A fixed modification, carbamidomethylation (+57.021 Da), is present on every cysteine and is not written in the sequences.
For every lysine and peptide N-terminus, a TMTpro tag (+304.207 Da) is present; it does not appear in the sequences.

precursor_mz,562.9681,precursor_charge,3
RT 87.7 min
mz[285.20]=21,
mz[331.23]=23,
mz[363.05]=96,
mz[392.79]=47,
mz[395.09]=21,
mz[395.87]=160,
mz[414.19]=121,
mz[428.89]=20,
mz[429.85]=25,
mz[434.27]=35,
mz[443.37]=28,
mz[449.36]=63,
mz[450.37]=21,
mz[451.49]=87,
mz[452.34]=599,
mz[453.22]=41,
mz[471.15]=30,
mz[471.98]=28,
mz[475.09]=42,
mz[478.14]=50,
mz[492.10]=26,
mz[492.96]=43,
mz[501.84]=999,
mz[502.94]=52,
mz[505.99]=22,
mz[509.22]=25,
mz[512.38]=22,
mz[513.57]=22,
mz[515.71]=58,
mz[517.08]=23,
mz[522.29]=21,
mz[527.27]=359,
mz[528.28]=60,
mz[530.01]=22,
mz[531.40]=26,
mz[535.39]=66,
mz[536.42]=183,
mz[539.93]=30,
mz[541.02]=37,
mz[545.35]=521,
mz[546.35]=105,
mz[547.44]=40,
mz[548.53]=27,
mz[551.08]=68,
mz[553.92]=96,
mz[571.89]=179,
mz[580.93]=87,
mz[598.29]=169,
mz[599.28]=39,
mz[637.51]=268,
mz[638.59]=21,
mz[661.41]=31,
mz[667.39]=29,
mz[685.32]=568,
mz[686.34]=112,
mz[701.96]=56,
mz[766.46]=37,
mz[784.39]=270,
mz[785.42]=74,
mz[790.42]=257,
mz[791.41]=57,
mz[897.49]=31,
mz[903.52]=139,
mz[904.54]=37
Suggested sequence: ELNELVSAIEEH
Confidence in the match: 99%
Modified residues: only the fixed ones
Chemical formula: C67[13C]7H120N16[15N]2O26
Calculated monoisotopic mass: 1685.8797 Da
Mass error: +1.7 ppm
Explained intensity: 79%
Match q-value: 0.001
Protein match: Phosphopentomutase (PGM2, Q96G03)
Organism: Homo sapiens
Observed mass: 1685.882 Da
Peptide ends: one end was not made by the enzyme
Residues the ladder does not order: L2-N3, E11-H12
Peak assignments: 285.20 (y2+); 414.19 (y3+); 527.27 (y4+); 598.29 (y5+); 685.32 (y6+); 784.39 (y7+); 392.79 (y7++); 897.49 (y8+); 449.36 (y8++); 434.27 (b1+); 661.41 (b3+); 790.42 (b4+); 395.87 (b4++); 903.52 (b5+); 452.34 (b5++); 501.84 (b6++); 545.35 (b7++); 580.93 (b8++); 637.51 (b9++); 509.22 (y4-H2O+); 536.42 (b7-H2O++); 571.89 (b8-H2O++); 528.28 (y4+ isotope); 599.28 (y5+ isotope); 686.34 (y6+ isotope); 785.42 (y7+ isotope); 791.41 (b4+ isotope); 904.54 (b5+ isotope)

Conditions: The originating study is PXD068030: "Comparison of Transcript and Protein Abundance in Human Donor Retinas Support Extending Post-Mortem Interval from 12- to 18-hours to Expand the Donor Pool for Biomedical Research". Biological source: Homo sapiens. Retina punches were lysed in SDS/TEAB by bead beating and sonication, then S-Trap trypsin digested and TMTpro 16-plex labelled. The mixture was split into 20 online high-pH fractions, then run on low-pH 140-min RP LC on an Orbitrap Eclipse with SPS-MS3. Proteins were proteolysed with trypsin. Mass spectrometer: Orbitrap Eclipse. Fragmentation method: CID. MS2 resolution: low (0.5 m/z tolerance).